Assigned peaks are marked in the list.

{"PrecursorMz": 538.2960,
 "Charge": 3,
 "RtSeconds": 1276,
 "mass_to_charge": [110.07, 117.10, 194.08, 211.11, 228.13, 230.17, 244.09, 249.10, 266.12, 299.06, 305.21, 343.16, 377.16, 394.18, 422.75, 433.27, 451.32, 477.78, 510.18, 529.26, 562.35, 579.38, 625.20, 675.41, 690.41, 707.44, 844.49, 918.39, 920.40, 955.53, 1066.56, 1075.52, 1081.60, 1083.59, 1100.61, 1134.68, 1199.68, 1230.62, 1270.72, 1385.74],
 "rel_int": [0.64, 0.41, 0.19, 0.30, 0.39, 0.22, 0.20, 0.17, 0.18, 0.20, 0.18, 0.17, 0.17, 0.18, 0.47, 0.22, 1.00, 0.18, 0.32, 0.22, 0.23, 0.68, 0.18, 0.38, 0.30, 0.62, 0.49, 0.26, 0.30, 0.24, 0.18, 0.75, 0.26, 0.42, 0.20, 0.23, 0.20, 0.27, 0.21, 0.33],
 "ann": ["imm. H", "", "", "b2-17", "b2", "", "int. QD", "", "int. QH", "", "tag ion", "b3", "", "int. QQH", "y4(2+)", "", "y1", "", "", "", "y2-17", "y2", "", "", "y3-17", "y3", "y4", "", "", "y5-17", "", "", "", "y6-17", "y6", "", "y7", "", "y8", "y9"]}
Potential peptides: {"VQDAVQQHQQK[+304.2071]": "99%"}
Modifications: a TMTpro tag on K11; Elemental formula: C62[13C]7H114N20[15N]2O22; Calculated monoisotopic mass: 1611.8654 Da; Explained intensity: 60%; Protein: ATPase family AAA domain-containing protein 3A (Atad3a, Q925I1); Taxon: Mus musculus; Precursor neutral mass: 1611.866 Da

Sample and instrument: The sample material stems from Mus musculus. Sample conditions: material: chondrocytes; extract: total protein (unenriched); fraction: 10. Proteolytic enzyme: trypsin. The experiment used Orbitrap Fusion Lumos as its mass spectrometer.